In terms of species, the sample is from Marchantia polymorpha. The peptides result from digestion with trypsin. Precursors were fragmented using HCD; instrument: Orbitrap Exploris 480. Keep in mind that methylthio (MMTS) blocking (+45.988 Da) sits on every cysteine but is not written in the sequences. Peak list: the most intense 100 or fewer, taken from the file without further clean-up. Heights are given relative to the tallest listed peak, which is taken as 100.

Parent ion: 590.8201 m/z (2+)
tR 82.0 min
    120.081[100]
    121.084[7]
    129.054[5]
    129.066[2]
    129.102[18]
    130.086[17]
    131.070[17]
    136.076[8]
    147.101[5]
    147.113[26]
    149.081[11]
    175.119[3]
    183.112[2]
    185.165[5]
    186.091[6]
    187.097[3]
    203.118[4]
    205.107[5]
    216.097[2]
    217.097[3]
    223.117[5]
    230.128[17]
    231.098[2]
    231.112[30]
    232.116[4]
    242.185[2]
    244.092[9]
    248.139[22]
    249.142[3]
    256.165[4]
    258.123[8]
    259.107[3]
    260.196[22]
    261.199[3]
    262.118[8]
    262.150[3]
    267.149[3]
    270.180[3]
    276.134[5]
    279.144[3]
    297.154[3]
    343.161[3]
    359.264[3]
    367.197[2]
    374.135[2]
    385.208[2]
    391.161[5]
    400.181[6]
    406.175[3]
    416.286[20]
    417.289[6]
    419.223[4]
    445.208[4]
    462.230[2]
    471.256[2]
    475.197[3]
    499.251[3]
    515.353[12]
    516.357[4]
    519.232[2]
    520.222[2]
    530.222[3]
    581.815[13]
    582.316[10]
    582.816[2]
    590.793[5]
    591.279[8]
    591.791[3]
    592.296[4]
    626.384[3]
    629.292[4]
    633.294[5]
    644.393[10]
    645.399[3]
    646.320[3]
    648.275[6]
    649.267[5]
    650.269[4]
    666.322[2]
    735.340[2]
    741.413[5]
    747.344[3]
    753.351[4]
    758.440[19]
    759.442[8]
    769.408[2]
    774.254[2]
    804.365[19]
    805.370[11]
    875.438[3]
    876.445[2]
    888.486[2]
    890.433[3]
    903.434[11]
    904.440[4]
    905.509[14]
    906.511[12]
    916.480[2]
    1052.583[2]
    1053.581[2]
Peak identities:
- y1 +K, 147.113
- y2 +I, 260.196
- y3 +V, 359.264
- y4 +G, 416.286
- y5 +V, 515.353
- y6 +E, 644.393
- y7 +N, 758.440
- y8 +F, 905.509
- y9 +F, 1052.583
- b2 +QF, 276.134
- y1-H2O, 129.102
- y1-NH3, 130.086
- y2-H2O, 242.185
- y6-H2O, 626.384
- y7-NH3, 741.413
- y8-NH3, 888.486
- b2-H2O, 258.123
- b2-NH3, 259.107
- b3-NH3, 406.175
- b4-H2O, 519.232
- b4-NH3, 520.222
- b5-H2O, 648.275
- b5-NH3, 649.267
- b6-H2O, 747.344
- b7-H2O, 804.365
- b8-H2O, 903.434
- a2, 248.139
- precursor-H2O^2, 581.815
- int NE-CO, 216.097
- int NE, 244.092
- int VGV, 256.165
- int FN, 262.118
- int GVI, 270.180
- int NEV, 343.161
- int EVGV, 385.208
- int FNE, 391.161
- int NEVG, 400.181
- imm(F), 120.081
- imm(F) iso1, 121.084
- a2 iso1, 249.142
- y2 iso1, 261.199
- y4 iso1, 417.289
- y5 iso1, 516.357
- precursor-H2O^2 iso1, 582.316
- precursor-H2O^2 iso2, 582.816
- y6 iso1, 645.399
- b5-NH3 iso1, 650.269
- y7 iso1, 759.442
- b7-H2O iso1, 805.370
- b8-H2O iso1, 904.440
- y8 iso1, 906.511
- y9 iso1, 1053.581
First choice: QFFNEVGVIK - confident
Elemental formula: C56H85N13O15
Monoisotopic mass: 1179.6288 Da
Precursor mass error: -2.7 ppm
Intensity explained: 68%
Residues the ladder does not order: none